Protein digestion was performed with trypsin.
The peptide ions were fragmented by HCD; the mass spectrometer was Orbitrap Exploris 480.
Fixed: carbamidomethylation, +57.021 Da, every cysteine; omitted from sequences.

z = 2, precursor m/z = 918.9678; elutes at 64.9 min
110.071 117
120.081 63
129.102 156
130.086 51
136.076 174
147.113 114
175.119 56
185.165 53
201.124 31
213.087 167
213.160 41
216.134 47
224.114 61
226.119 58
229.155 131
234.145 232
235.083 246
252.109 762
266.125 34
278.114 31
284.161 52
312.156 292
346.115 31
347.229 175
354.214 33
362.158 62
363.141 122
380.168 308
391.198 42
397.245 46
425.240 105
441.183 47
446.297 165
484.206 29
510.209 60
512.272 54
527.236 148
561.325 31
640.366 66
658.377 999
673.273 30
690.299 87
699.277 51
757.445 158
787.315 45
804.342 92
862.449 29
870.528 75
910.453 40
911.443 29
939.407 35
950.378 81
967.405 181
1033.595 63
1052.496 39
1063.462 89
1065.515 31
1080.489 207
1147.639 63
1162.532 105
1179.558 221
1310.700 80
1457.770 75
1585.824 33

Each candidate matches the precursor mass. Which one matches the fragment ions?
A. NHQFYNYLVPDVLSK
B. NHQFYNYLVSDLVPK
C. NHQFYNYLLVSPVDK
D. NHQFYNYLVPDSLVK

A, sequence NHQFYNYLVPDVLSK.

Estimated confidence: high, 99%
Ions assigned: immonium H = 110.071, immonium F = 120.081, y(1)-H2O = 129.102, y(1)-NH3 = 130.086, immonium Y = 136.076, y(1) = 147.113, int. LV-CO = 185.165, int. LS = 201.124, int. PD = 213.087, int. LV = 213.160, y(2)-H2O = 216.134, a(2) = 224.114, y(2) = 234.145, b(2)-NH3 = 235.083, b(2) = 252.109, int. HQ = 266.125, int. YN = 278.114, int. VPD = 312.156, y(3) = 347.229, b(3)-H2O = 362.158, b(3)-NH3 = 363.141, b(3) = 380.168, int. NYL = 391.198, int. LVPD = 425.240, y(4) = 446.297, b(7)(2+) = 484.206, b(4)-NH3 = 510.209, int. PDVLS = 512.272, b(4) = 527.236, y(5) = 561.325, y(6)-H2O = 640.366, y(6) = 658.377, b(5)-NH3 = 673.273, b(5) = 690.299, y(7) = 757.445, b(6)-NH3 = 787.315, b(6) = 804.342, y(8) = 870.528, precursor-NH3(2+) = 910.453, a(7) = 939.407, b(7)-NH3 = 950.378, b(7) = 967.405, y(9) = 1033.595, a(8) = 1052.496, b(8)-NH3 = 1063.462, b(8) = 1080.489, y(10) = 1147.639, b(9)-NH3 = 1162.532, b(9) = 1179.558, y(11) = 1310.700, y(12) = 1457.770, y(13) = 1585.824